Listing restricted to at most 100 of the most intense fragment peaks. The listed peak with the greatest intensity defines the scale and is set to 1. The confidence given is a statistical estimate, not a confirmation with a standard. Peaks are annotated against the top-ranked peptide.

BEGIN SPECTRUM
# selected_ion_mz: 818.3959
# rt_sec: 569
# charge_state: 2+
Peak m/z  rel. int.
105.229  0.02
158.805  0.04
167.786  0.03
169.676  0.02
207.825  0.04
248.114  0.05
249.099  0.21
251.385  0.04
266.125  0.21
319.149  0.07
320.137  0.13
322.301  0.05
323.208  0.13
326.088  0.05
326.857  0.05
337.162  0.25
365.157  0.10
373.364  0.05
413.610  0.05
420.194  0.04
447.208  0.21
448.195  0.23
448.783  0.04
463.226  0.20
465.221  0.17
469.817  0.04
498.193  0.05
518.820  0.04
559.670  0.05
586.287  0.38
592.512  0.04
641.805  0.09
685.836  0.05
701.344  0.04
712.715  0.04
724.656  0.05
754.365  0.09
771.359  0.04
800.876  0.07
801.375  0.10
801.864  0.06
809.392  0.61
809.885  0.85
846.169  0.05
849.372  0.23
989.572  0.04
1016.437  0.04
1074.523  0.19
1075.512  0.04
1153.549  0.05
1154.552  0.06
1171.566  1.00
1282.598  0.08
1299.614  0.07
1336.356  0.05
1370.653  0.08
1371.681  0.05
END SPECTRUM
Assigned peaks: b2-H2O 248.114, b2-NH3 249.099, b2 266.125, b3-H2O 319.149, b3-NH3 320.137, internal PPK 323.208, b3 337.162, b4-H2O 447.208, b4-NH3 448.195, y5 463.226, b4 465.221, y12^2+ 586.287, y13-NH3^2+ 641.805, y14^2+ 685.836, y15^2+ 754.365, precursor-H2O^2+ 809.392, precursor-NH3^2+ 809.885, y9 849.372, y11 1074.523, y12-H2O 1153.549, y12-NH3 1154.552, y12 1171.566, y13-NH3 1282.598, y13 1299.614, y14 1370.653
ID: QHAQPPKPSSDSSGGR
Reliability: probable
Chemical formula: C66H106N24O25
Calculated mass: 1634.7761 Da
Bond coverage: 7 of 15
Precursor neutral mass: 1634.777 Da

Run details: Note that fragmentation was by HCD. These are synthetic peptides, not a digest.